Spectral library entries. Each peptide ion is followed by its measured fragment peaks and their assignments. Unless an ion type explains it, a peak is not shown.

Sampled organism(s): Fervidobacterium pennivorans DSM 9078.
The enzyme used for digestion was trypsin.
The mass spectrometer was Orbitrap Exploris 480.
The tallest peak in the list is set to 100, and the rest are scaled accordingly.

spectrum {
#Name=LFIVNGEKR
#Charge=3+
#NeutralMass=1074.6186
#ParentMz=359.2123
120.081 100 "imm F"
158.092 2 "y1-NH3"
172.072 2 "int(NG)"
175.119 35 "y1"
186.123 2 "int(VN-CO)"
214.118 3 "int(VN)"
233.165 82 "a2"
261.159 23 "b2"
271.140 2 "int(VNG)"
293.650 3 "y5-NH3++"
302.164 9 "y5++"
303.213 13 "y2"
342.689 2 "y6-H2O++"
343.184 4 "y6-NH3++"
351.698 25 "y6++"
408.240 12 "y7++"
473.262 2 "y8-NH3++"
481.775 6 "y8++"
489.277 16 "y4"
586.298 11 "y5-NH3"
603.320 77 "y5"
685.368 9 "y6-NH3"
702.388 69 "y6"
815.467 5 "y7"
}
Estimated confidence: almost certain, 99%

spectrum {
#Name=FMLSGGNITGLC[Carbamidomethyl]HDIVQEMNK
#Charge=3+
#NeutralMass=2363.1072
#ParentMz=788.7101
120.081 52 "imm F"
129.102 32 "y1-H2O"
130.086 10 "y1-NH3"
133.043 38 "imm C(cam)"
147.113 17 "y1"
244.130 6 "y2-NH3"
251.121 100 "a2"
261.156 17 "y2"
279.116 50 "b2"
316.125 8 "int(SGGN)"
392.197 14 "b3"
521.237 8 "y4"
632.274 5 "y5-NH3"
649.295 10 "y5"
722.339 6 "y12++"
748.370 10 "y6"
772.862 10 "y13++"
861.451 5 "y7"
943.446 11 "y17++"
976.476 9 "y8"
978.461 6 "b10"
986.966 18 "b18++"
1034.510 5 "y19-H2O++"
1043.510 14 "y19++"
1113.531 11 "y9"
1273.562 10 "y10"
1443.676 13 "y12"
1544.724 12 "y13"
}
Estimated confidence: almost certain, 99%

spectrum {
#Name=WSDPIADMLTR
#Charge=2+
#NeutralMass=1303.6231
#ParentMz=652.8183
158.093 7 "y1-NH3"
159.091 96 "imm W"
175.119 48 "y1"
276.165 7 "y2"
458.748 9 "y8++"
520.291 27 "y4"
706.355 45 "y6"
819.437 16 "y7"
916.491 100 "y8"
1031.518 27 "y9"
1118.550 33 "y10"
}
Estimated confidence: almost certain, 99%

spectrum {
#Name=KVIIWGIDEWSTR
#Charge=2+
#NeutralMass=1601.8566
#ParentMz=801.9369
159.092 10 "imm W"
175.119 9 "y1"
200.175 7 "a2"
210.161 6 "b2-H2O"
211.143 5 "b2-NH3"
228.171 11 "b2"
313.260 10 "a3"
323.245 10 "b3-H2O"
324.227 5 "b3-NH3"
341.256 20 "b3"
363.203 5 "y3"
426.344 13 "a4"
454.339 12 "b4"
549.277 10 "y4"
612.425 5 "a5"
640.424 6 "b5"
678.322 20 "y5"
906.432 10 "y7"
963.454 78 "y8"
1149.533 100 "y9"
1262.618 57 "y10"
1375.703 46 "y11"
1474.769 13 "y12"
}
Estimated confidence: almost certain, 99%

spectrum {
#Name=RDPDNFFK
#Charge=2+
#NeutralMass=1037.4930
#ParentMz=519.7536
120.081 100 "imm F"
129.102 47 "y1-H2O"
130.086 22 "y1-NH3"
147.113 31 "y1"
213.086 3 "int(DP)"
255.108 3 "b2-NH3"
272.135 15 "b2"
276.168 2 "y2-H2O"
294.181 15 "y2"
441.244 2 "y3"
467.183 2 "b4-NH3"
484.213 18 "b4"
511.244 3 "precursor-NH3++"
555.292 3 "y4"
581.229 3 "b5-NH3"
598.257 37 "b5"
717.330 26 "a6"
745.323 29 "b6"
767.372 7 "y6"
864.399 14 "a7"
892.393 11 "b7"
}
Estimated confidence: almost certain, 99%